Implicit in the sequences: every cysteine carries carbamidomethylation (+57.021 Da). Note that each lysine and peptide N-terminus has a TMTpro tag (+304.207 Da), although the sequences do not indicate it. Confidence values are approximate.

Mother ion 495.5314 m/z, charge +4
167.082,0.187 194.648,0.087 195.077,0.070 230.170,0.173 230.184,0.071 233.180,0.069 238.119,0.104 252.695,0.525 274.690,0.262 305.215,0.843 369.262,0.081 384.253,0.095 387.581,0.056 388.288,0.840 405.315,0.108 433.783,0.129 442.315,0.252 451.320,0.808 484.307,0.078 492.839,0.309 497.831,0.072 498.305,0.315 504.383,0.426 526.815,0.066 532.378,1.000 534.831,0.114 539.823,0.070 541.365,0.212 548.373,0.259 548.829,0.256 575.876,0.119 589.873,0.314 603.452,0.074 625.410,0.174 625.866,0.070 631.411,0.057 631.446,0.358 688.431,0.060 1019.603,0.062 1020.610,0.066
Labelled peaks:
451.320  y1
548.373  y2
274.690  y2++
369.262  b1++
433.783  b2++
498.305  b3++
548.829  b4++
625.866  b6++
631.411  y3-H3PO4
688.431  y4-H3PO4
539.823  b4-H2O++
305.215  tag ion
Interpretation: KEETPGT[Phospho]PK, probability 0.90; or KEET[Phospho]PGTPK, probability 0.05
Modified residues: phosphorylation on T7
Error: +0.4 ppm
Bonds covered: 7 of 8
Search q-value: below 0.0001
Source protein: Translocation protein SEC62 (SEC62, Q99442)
Protein's organism: Homo sapiens

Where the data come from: In terms of species, the sample is from Homo sapiens. Cleaved with trypsin. Instrument = Orbitrap Fusion Lumos; fragmentation = HCD.